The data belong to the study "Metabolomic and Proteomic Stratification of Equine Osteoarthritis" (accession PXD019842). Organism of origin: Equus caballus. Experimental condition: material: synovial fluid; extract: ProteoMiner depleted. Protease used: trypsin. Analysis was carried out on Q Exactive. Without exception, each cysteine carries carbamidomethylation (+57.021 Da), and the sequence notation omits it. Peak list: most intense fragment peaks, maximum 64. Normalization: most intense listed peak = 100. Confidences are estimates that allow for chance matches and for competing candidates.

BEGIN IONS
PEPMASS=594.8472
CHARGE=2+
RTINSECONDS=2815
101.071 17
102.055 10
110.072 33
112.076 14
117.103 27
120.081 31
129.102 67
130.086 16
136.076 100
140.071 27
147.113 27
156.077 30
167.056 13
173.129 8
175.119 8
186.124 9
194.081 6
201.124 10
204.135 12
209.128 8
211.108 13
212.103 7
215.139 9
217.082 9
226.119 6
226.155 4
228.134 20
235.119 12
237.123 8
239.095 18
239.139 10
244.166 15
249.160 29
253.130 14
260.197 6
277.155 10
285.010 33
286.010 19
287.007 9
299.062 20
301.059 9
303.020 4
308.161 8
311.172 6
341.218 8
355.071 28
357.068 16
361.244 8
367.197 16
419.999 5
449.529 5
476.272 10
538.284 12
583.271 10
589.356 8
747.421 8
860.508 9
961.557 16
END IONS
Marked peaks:
mz,ion
147.113,y1+ +K
260.197,y2+ +I
361.244,y3+ +T
476.272,y4+ +D
589.356,y5+ +I
747.421,y7+ +SA
860.508,y8+ +L
961.557,y9+ +T
228.134,b2+ +VQ
129.102,y1-H2O+
130.086,y1-NH3+
211.108,b2-NH3+
311.172,b3-H2O+
101.071,immonium Q
Proposed sequence: VQTLSAIDTIK, probability 99%
Elemental formula: C52H93N13O18
Monoisotopic mass: 1187.6762 Da
Precursor mass error: +3.1 ppm
From protein: Galectin (LGALSL, F6QJF1)
Taxon: Equus caballus